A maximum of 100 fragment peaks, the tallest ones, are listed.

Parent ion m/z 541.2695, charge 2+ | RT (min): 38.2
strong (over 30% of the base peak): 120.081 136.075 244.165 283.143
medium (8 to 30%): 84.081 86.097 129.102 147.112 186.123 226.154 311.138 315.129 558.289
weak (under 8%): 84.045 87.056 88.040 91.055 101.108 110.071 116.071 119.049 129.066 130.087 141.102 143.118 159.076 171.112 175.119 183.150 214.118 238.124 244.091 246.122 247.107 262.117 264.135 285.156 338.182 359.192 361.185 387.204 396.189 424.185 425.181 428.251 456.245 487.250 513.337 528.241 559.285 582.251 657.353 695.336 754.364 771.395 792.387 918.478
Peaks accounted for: 84.08 immonium K-NH3 | 87.06 immonium N | 88.04 immonium D | 101.11 immonium K | 120.08 immonium F | 129.07 internal AG | 129.10 y1-H2O | 130.09 y1-NH3 | 136.08 immonium Y | 143.12 internal VA-CO | 147.11 y1 | 171.11 internal VA | 186.12 internal NV-CO | 214.12 internal NV | 226.15 y2-H2O | 244.09 internal GAD | 244.17 y2 | 262.12 internal FN | 283.14 a2 | 285.16 internal NVA | 311.14 b2 | 315.13 internal AGAD | 359.19 y3 | 361.19 internal FNV | 425.18 b3 | 487.25 y5 | 558.29 y6 | 657.35 y7 | 754.36 y8-NH3 | 771.40 y8
Best match: YFNVAGADPK, probability 0.99
Mods: none | Formula: C50H72N12O15 | Theoretical neutral mass: 1080.5240 Da | Precursor mass error: +0.4 ppm | Share of listed intensity explained: 85% | Bonds covered: 7 of 9 | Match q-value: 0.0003 | Protein: UDP-glucose 4-epimerase (HYPDE_36898, N0BF52) | Observed mass: 1080.524 Da | Order not fixed by the main ion series: Y1-F2, G6-A7

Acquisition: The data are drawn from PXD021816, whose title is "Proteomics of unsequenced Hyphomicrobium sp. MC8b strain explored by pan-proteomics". Species of origin: Hyphomicrobium sp. MC8b. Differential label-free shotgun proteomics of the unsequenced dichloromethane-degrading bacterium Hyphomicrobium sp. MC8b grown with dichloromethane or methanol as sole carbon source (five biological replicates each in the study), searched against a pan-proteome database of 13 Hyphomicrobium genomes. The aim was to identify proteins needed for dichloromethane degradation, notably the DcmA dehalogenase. Sample conditions: strain: MC8b; material: cells; medium: mineral minimal medium; time: exponential phase; genome: PRJEB40967. The sample was digested using trypsin. The mass spectrometer was Q Exactive HF.